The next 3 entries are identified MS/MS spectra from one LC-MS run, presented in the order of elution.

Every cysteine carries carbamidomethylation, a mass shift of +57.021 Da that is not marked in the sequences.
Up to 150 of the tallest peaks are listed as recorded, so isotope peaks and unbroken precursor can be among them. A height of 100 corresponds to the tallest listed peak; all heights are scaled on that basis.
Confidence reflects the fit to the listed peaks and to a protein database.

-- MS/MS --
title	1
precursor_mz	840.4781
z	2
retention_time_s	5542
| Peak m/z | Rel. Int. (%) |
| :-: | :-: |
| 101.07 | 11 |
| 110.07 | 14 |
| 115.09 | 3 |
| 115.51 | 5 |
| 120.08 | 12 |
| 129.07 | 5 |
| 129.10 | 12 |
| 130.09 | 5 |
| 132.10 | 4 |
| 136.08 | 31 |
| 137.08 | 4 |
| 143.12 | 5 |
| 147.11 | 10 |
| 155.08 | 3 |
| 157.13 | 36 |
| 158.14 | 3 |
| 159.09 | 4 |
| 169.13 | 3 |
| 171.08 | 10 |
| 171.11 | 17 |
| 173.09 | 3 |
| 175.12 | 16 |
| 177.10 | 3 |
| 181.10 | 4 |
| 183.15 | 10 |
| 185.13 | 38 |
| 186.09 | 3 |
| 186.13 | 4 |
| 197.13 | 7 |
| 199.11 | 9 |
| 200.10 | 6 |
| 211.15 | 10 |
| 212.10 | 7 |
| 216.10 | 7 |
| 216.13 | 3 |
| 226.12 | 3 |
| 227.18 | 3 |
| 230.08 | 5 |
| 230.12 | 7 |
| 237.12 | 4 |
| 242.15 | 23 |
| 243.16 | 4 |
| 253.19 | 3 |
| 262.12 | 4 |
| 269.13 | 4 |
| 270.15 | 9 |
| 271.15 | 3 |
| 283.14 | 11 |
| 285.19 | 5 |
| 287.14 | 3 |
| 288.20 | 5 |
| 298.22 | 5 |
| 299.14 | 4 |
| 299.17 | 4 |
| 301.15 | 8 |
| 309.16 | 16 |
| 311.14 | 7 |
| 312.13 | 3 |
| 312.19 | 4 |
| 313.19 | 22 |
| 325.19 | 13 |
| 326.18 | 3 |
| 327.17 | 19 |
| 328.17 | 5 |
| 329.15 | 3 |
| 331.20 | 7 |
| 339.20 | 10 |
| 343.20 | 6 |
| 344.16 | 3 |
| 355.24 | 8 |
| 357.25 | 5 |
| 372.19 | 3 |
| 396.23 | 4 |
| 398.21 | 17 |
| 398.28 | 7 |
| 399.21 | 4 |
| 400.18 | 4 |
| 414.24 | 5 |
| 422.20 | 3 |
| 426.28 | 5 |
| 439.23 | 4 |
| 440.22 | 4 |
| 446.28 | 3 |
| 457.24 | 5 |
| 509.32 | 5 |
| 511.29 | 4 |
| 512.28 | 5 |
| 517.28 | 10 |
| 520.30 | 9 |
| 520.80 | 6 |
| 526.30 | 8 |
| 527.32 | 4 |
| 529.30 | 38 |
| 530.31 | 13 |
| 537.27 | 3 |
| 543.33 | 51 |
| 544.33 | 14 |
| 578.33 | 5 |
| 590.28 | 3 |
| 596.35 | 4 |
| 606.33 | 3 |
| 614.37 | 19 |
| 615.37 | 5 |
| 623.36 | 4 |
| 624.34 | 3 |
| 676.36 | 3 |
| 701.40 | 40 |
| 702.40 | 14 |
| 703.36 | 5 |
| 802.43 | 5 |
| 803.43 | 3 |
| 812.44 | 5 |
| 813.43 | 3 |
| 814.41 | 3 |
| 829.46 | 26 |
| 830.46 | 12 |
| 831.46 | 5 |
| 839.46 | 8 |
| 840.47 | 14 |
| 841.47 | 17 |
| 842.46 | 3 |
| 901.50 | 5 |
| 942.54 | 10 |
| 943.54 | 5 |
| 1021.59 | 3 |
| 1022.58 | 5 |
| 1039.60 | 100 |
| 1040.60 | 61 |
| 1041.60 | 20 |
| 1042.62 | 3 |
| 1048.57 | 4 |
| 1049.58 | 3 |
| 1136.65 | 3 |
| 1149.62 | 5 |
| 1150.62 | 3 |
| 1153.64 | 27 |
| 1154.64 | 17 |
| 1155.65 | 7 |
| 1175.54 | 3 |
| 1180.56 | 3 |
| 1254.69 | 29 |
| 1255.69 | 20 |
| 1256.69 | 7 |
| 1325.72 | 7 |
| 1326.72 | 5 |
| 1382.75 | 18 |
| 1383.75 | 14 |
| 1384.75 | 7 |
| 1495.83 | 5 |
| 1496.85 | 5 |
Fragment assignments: 1039.60 y10, 1040.60 y10 iso1, 543.33 y5, 701.40 y7, 185.13 b2, 157.13 a2, 1254.69 y12, 1153.64 y11, 829.46 y8, 242.15 int. LQ, 1255.69 y12 iso1, 1041.60 y10 iso2, 614.37 y6, 327.17 int. APGT, 1382.75 y14, 171.11 int. LG, 1154.64 y11 iso1, 175.12 y1, 544.33 y5 iso1, 702.40 y7 iso1, 1383.75 y14 iso1, 325.19 int. NPL, 830.46 y8 iso1, 101.07 Imm-Q, 183.15 int. PL-CO, 942.54 y9, 211.15 int. PL, 339.20 int. PLQ, 520.30 y10++, 526.30 y5-NH3, 355.24 b4, 230.12 int. GAT, 216.10 int. TN, 1256.69 y12 iso2, 1384.75 y14 iso2, 1155.65 y11 iso2, 1325.72 y13, 212.10 int. NP, 520.80 y10++ iso1, 343.20 int. LGAT, 943.54 y9 iso1, 143.12 int. LG-CO, 1496.85 y15 iso1, 615.37 y6 iso1, 1495.83 y15, 812.44 y8-NH3, 509.32 b6-H2O, 298.22 b3, 288.20 y2, 129.07 int. GA, 831.46 y8 iso2, 328.17 int. APGT iso1, 1326.72 y13 iso1, 527.32 b6, 596.35 y6-H2O, 623.36 b7-H2O, 186.13 b2 iso1, 269.13 int. ATN-H2O, 243.16 int. LQ iso1, 1042.62 y10 iso3, 155.08 int. PG, 624.34 b7-NH3, 344.16 int. GATN, 446.28 y4, 227.18 int. IL, 287.14 int. ATN, 226.12 int. APG, 158.14 a2 iso1, 173.09 int. AT, 1021.59 y10-H2O
Plausible peptides:
1) AILGATNPLQSAPGTIR (prob. 99%)
From protein: Nucleoside diphosphate kinase (YNK1, Q5AG68)

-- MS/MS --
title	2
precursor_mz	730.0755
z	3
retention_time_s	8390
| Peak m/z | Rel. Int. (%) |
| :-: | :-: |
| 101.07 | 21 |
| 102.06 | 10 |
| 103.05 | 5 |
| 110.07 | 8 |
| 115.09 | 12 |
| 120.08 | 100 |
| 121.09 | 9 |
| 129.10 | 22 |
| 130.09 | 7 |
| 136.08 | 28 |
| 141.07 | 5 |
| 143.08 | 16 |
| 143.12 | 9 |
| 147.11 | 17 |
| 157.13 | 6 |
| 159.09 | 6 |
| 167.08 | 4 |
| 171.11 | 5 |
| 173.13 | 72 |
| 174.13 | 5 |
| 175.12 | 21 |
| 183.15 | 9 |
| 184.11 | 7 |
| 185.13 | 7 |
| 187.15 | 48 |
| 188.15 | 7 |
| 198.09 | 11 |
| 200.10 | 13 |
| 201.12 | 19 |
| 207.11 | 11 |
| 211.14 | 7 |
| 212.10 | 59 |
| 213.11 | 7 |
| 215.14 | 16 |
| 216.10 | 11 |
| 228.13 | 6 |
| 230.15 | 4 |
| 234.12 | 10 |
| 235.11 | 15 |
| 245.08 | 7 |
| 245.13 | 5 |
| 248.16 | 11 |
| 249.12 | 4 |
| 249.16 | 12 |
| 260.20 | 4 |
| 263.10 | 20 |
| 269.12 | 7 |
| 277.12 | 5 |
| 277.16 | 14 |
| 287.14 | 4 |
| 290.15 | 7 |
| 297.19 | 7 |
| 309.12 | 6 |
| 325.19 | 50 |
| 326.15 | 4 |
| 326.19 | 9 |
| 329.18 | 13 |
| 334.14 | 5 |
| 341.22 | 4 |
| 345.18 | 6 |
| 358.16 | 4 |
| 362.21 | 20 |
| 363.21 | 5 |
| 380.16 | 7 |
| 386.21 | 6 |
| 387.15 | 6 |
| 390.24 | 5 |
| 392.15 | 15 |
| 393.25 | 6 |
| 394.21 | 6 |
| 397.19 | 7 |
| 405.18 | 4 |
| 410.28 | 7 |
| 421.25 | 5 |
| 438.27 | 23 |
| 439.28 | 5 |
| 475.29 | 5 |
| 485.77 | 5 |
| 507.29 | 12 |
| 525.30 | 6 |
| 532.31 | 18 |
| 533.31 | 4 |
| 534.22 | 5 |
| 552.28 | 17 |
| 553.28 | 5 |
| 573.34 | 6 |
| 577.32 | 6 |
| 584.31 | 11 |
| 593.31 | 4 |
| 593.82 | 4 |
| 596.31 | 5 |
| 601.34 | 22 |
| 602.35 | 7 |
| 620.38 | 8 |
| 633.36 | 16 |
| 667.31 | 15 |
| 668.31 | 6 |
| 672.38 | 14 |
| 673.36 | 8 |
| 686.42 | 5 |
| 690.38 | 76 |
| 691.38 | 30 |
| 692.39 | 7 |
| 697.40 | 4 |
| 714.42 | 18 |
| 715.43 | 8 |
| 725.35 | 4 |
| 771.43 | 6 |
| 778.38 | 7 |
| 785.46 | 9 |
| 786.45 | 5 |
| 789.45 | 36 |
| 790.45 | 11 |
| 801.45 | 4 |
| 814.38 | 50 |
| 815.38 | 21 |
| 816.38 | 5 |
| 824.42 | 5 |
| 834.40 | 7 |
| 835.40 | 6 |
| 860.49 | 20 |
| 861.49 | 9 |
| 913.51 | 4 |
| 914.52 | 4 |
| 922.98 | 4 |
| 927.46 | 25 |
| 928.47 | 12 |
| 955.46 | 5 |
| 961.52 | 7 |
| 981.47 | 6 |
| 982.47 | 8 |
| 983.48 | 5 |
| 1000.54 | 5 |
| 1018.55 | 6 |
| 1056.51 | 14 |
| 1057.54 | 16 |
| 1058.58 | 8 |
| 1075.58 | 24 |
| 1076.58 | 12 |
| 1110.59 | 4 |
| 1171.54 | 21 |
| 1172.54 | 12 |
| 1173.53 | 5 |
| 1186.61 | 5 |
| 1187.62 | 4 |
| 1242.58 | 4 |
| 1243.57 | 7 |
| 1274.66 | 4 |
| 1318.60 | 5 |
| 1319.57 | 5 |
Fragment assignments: 690.38 y7, 173.13 a2, 325.19 int. LPN, 789.45 y8, 691.38 y7 iso1, 136.08 Imm-Y, 1075.58 y12, 438.27 int. LPNL, 601.34 int. PNLLY, 129.10 y1-H2O, 101.07 Imm-Q, 860.49 y9, 362.21 y3, 201.12 b2, 532.31 y5, 714.42 int. PNLLYL, 147.11 y1, 633.36 y6, 672.38 y7-H2O, 329.18 int. LNT, 507.29 b5-H2O, 1076.58 y12 iso1, 248.16 y2, 216.10 int. GGT, 198.09 int. GGT-H2O, 790.45 y8 iso1, 861.49 y9 iso1, 326.19 int. LPN iso1, 673.36 y7-NH3, 715.43 int. PNLLYL iso1, 620.38 b6-H2O, 130.09 y1-NH3, 692.39 y7 iso2, 345.18 y3-NH3, 394.21 b4-H2O, 525.30 b5, 228.13 int. AVG, 386.21 int. TGLN, 174.13 a2 iso1, 1186.61 y13-NH3, 439.28 int. LPNL iso1, 363.21 y3 iso1, 475.29 y4, 593.31 y13-H2O++, 287.14 int. GGTA, 1187.62 y13-NH3 iso1, 533.31 y5 iso1, 341.22 int. NLL, 230.15 y2-H2O
Plausible peptides:
1) SLPNLLYLAQGGTAVGTGLNTK (prob. 99%)
From protein: fumarate hydratase (FUM12, A0A1D8PKV4)

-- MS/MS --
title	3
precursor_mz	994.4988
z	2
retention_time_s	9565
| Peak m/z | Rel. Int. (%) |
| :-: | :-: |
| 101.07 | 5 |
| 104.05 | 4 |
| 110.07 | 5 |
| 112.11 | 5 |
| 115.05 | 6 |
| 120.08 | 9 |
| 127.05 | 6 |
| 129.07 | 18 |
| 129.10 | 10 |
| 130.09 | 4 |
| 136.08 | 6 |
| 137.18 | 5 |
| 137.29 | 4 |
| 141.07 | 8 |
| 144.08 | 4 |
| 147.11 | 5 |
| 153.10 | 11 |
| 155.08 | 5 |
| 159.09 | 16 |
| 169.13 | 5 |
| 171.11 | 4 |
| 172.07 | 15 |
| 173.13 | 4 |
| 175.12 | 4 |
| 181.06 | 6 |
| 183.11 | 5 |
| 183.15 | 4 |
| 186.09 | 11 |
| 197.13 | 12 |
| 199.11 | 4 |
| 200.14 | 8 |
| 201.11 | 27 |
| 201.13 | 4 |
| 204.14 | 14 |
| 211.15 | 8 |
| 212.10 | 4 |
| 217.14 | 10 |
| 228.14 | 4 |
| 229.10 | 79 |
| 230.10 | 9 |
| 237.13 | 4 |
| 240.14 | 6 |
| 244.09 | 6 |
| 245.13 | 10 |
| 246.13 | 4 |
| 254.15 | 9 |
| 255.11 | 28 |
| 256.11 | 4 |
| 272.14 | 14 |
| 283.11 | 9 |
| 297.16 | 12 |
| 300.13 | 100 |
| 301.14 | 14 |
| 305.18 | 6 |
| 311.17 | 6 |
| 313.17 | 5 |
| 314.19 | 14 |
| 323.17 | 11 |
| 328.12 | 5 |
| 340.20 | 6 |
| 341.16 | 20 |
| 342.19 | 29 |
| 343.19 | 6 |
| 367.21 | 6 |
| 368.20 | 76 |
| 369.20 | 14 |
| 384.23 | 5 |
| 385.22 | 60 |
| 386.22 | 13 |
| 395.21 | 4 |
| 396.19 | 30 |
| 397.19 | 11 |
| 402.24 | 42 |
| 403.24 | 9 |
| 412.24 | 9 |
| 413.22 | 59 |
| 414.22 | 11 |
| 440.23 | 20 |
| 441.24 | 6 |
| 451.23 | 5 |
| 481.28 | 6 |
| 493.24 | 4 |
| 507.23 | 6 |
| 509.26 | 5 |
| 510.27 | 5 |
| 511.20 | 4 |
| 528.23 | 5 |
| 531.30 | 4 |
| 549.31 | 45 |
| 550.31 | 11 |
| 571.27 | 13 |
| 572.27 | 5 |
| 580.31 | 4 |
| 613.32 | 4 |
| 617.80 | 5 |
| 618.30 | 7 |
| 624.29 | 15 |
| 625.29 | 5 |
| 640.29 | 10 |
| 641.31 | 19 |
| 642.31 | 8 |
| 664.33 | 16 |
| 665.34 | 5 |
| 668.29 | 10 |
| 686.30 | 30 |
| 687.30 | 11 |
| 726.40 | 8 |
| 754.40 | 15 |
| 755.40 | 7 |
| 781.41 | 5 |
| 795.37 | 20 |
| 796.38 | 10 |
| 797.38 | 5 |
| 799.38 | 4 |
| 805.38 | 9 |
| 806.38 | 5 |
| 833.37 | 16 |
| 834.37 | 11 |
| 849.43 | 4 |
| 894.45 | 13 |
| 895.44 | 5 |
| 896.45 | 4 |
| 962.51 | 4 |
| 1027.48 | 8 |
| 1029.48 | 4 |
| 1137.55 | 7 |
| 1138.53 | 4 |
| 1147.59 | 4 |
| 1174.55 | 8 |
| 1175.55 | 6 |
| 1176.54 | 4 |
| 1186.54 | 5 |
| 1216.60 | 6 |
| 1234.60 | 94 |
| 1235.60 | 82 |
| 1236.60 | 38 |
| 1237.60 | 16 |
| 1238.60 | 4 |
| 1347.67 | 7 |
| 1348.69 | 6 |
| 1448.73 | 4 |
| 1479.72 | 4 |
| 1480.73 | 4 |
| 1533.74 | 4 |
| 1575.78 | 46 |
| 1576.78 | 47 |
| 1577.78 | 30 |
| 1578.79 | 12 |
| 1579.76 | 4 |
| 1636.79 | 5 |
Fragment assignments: 300.13 b4, 1234.60 y11, 1235.60 y11 iso1, 229.10 int. PM, 385.22 a5, 413.22 b5, 1576.78 y14 iso1, 1575.78 y14, 549.31 y5, 402.24 y4, 1236.60 y11 iso2, 686.30 int. PGWVMD, 1577.78 y14 iso2, 396.19 b5-NH3, 342.19 int. IPM, 201.11 int. PM-CO, 440.23 int. PGWV, 795.37 y7, 341.16 int. PGW, 641.31 b7, 129.07 b2, 159.09 Imm-W, 664.33 y6, 1237.60 y11 iso3, 754.40 b8, 172.07 int. GN, 624.29 b7-NH3, 204.14 y2, 272.14 a4, 301.14 b4 iso1, 386.22 a5 iso1, 894.45 y8, 571.27 int. PGWVM, 1578.79 y14 iso3, 397.19 b5-NH3 iso1, 414.22 b5 iso1, 550.31 y5 iso1, 186.09 b3, 687.30 int. PGWVMD iso1, 129.10 y1-H2O, 796.38 y7 iso1, 245.13 int. FP, 217.14 int. FP-CO, 403.24 y4 iso1, 283.11 b4-NH3, 120.08 Imm-F, 230.10 int. PM iso1, 642.31 b7 iso1, 726.40 a8, 200.14 int. NI-CO, 211.15 int. IP, 1137.55 y10, 755.40 b8 iso1, 618.30 y11++ iso1, 305.18 y3, 1216.60 y11-H2O, 441.24 int. PGWV iso1, 343.19 int. IPM iso1, 115.05 int. GG, 384.23 y4-H2O, 147.11 y1, 665.34 y6 iso1, 625.29 b7-NH3 iso1, 617.80 y11++, 572.27 int. PGWVM iso1, 155.08 int. PG, 797.38 y7 iso2, 101.07 a2, 130.09 y1-NH3, 199.11 int. PT, 228.14 int. NI, 531.30 y5-H2O, 613.32 a7, 183.15 int. IP-CO, 104.05 Imm-M, 171.11 int. PT-CO, 395.21 b5-H2O, 493.24 b6-NH3, 144.08 int. GN-CO
Plausible peptides:
1) AGGNIPMIPGWVMDFPTGK (prob. 99%)
From protein: Hexokinase-2 (HXK2, P83776)

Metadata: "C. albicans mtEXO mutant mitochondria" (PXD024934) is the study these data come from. The sample material stems from Candida albicans. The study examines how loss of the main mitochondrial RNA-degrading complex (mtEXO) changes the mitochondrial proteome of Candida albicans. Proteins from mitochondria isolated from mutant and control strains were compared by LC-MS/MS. The protease used was trypsin. Acquisition: HCD on LTQ Orbitrap Elite.